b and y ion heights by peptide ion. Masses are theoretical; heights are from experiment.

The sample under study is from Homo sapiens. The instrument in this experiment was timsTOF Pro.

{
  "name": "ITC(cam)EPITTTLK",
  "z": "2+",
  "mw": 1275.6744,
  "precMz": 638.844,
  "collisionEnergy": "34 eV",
  "peak_list": {"462.292": [879, "y4"],"563.340": [511, "y5"],"773.477": [999, "y7"],"902.519": [503, "y8"],"1062.550": [646, "y9"],"1163.598": [458, "y10"]}
}

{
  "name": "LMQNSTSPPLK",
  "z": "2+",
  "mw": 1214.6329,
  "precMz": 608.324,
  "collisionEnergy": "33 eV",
  "peak_list": {"454.302": [282, "y4"],"541.334": [999, "y5"],"574.265": [621, "b5"],"729.414": [282, "y7"],"843.457": [367, "y8"],"971.516": [819, "y9"],"1102.556": [621, "y10"]}
}

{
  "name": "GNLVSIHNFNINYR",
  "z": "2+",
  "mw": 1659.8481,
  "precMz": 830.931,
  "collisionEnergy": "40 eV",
  "peak_list": {"285.156": [230, "b3"],"338.182": [415, "y2"],"384.224": [412, "b4"],"452.225": [178, "y3"],"471.256": [396, "b5"],"584.340": [340, "b6"],"679.352": [256, "y5"],"721.399": [208, "b7"],"826.421": [525, "y6"],"835.442": [260, "b8"],"940.464": [204, "y7"],"982.510": [195, "b9"],"1077.522": [999, "y8"],"1096.553": [165, "b10"],"1190.607": [340, "y9"],"1277.639": [217, "y10"],"1323.680": [214, "b12"],"1376.707": [81, "y11"]}
}

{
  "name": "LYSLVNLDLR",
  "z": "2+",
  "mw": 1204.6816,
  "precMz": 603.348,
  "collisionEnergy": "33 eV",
  "peak_list": {"277.155": [918, "b2"],"288.203": [654, "y2"],"477.271": [367, "b4"],"576.339": [389, "b5"],"630.357": [786, "y5"],"729.425": [999, "y6"],"842.509": [800, "y7"],"929.541": [588, "y8"]}
}

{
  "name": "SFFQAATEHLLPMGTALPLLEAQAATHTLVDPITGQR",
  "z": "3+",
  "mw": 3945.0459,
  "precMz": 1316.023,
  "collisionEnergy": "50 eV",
  "peak_list": {"669.362": [495, "y12^2+"],"671.383": [999, "y6"],"737.363": [598, "b13^2+"],"786.410": [990, "y7"],"882.399": [756, "b8"],"1019.458": [775, "b9"],"1132.542": [495, "b10"],"1337.717": [486, "y12"],"1351.221": [691, "y26^2+"]}
}

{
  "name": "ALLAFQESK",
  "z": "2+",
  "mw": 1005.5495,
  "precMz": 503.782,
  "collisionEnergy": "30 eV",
  "peak_list": {"234.145": [511, "y2"],"491.246": [505, "y4"],"638.314": [999, "y5"],"709.352": [410, "y6"],"822.436": [65, "y7"]}
}

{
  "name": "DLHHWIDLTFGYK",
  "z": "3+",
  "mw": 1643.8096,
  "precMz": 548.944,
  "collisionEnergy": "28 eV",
  "peak_list": {"310.176": [806, "y2"],"366.177": [755, "b3"],"367.198": [392, "y3"],"401.703": [818, "b6^2+"],"503.236": [403, "b4"],"514.266": [375, "y4"],"566.283": [721, "b9^2+"],"615.314": [999, "y5"],"689.315": [693, "b5"],"728.398": [352, "y6"],"802.399": [403, "b6"],"843.425": [369, "y7"],"917.426": [818, "b7"],"956.509": [290, "y8"],"1030.510": [522, "b8"],"1279.647": [182, "y10"]}
}

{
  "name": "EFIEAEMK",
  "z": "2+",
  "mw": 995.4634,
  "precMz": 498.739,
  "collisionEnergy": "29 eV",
  "peak_list": {"277.118": [855, "b2"],"278.153": [783, "y2"],"407.196": [906, "y3"],"478.233": [999, "y4"],"607.276": [979, "y5"],"720.360": [371, "y6"],"867.428": [917, "y7"]}
}

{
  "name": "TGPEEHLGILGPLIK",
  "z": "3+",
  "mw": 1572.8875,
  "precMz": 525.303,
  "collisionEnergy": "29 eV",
  "peak_list": {"373.281": [923, "y3"],"411.193": [999, "b8^2+"],"470.334": [810, "y4"],"527.355": [787, "y5"],"530.847": [757, "y10^2+"],"640.439": [598, "y6"],"651.273": [878, "b6"],"659.890": [590, "y12^2+"],"708.417": [257, "y13^2+"],"736.927": [741, "y14^2+"],"753.523": [409, "y7"],"810.545": [295, "y8"],"821.379": [605, "b8"],"923.629": [477, "y9"],"934.463": [553, "b9"],"1060.688": [469, "y10"],"1189.730": [477, "y11"]}
}

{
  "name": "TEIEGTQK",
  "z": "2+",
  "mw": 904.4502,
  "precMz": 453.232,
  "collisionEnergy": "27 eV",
  "peak_list": {"231.098": [999, "b2"],"376.219": [559, "y3"],"433.241": [858, "y4"],"562.283": [497, "y5"],"675.367": [734, "y6"],"804.410": [412, "y7"]}
}

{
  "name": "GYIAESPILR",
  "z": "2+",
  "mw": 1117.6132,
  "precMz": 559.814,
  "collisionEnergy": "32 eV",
  "peak_list": {"221.092": [425, "b2"],"288.203": [500, "y2"],"334.176": [421, "b3"],"498.340": [390, "y4"],"585.372": [875, "y5"],"621.288": [205, "b6"],"714.414": [524, "y6"],"785.452": [999, "y7"],"898.536": [308, "y8"]}
}

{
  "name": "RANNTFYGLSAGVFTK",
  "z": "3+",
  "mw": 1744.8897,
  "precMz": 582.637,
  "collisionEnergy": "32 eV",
  "peak_list": {"342.188": [410, "b3"],"395.229": [704, "y3"],"456.231": [48, "b4"],"494.297": [396, "y4"],"519.262": [574, "b9^2+"],"551.319": [661, "y5"],"557.279": [999, "b5"],"598.296": [488, "b11^2+"],"622.356": [420, "y6"],"676.341": [241, "b13^2+"],"704.347": [400, "b6"],"709.388": [714, "y7"],"822.472": [314, "y8"],"867.411": [430, "b7"],"879.493": [304, "y9"],"924.432": [719, "b8"],"1037.516": [256, "b9"],"1042.557": [294, "y10"],"1290.673": [43, "y12"]}
}